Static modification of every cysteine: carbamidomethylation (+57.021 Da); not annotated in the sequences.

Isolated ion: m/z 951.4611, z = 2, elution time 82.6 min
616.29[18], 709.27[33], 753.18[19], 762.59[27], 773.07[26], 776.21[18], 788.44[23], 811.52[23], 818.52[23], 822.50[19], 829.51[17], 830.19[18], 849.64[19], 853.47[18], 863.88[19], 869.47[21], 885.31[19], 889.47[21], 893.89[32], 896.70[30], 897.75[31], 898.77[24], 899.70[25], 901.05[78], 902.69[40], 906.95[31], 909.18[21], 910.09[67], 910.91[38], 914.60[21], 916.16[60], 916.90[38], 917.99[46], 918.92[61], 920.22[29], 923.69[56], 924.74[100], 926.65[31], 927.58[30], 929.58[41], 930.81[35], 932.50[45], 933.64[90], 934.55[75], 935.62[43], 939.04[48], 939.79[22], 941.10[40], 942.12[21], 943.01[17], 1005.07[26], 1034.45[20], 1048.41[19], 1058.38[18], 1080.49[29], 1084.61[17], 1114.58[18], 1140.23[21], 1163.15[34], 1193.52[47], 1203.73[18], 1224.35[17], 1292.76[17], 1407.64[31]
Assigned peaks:
y10	1080.49
y11 +L	1193.52
y12 +V	1292.76
y13 +D	1407.64
y14^2 +H	773.07
y15^2 +L	829.51
y16^2 +E	893.89
b6	709.27
b7 +L	822.50
Peptide: DELHDVLESALMSSDLK [90%]
Modified residues: none | Error: -0.6 ppm | Share of listed intensity explained: 12% | Bond coverage: 7 of 16 | Residues whose order the peaks leave open: E8-K17

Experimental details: Proteolysis: trypsin. Note that fragmentation was by CID. Fragment masses are of low resolution, good to about 0.5 m/z.